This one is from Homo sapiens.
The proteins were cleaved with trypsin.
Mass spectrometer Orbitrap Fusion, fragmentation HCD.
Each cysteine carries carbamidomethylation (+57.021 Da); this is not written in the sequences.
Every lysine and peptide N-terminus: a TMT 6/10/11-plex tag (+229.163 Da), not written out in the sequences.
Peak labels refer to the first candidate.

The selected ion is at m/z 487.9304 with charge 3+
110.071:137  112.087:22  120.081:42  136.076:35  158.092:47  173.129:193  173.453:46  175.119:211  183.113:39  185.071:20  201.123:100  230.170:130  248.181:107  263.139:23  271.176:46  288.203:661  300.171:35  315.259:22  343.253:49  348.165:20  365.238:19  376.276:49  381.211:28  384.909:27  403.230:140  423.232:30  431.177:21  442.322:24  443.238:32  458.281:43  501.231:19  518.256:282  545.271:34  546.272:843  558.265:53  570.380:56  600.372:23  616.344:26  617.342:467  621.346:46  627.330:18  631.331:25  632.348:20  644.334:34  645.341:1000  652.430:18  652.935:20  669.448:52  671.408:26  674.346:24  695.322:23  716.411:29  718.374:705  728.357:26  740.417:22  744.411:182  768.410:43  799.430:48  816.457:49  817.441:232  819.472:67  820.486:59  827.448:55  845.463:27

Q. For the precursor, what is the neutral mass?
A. The value is 1460.769 Da, the product of (m/z − 1.00728) and 3.

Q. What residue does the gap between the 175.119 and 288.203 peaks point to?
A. The gap comes to 113.084. The residue that fits is leucine or isoleucine (L/I), residue mass 113.084.

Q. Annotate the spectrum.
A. y1 at 175.12; y2 at 288.20; y3 at 403.23; y4 at 518.26; y6 at 718.37; y7 at 817.44; b4 at 546.27; b5 at 645.34; b6 at 744.41; b7 at 845.46; y1-NH3 at 158.09; y2-NH3 at 271.18; y4-NH3 at 501.23; y7-H2O at 799.43; b5-H2O at 627.33; b7-H2O at 827.45; a5 at 617.34; a6 at 716.41; internal VT-CO at 173.13; internal VT-H2O at 183.11; internal VT at 201.12; internal TVDD at 431.18; immonium R-NH3 at 112.09; intact tag at 230.17

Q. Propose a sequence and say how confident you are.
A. SGDGVVTVDDLR (secure)

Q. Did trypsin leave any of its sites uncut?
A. None were missed.

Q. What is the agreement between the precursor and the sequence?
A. Calculated m/z 487.9297 implies an error of +1.4 ppm.

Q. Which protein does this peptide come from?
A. Calcyphosin (CAPS, Q13938), residues 194 to 205.

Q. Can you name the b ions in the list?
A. b4, b5, b6 and b7.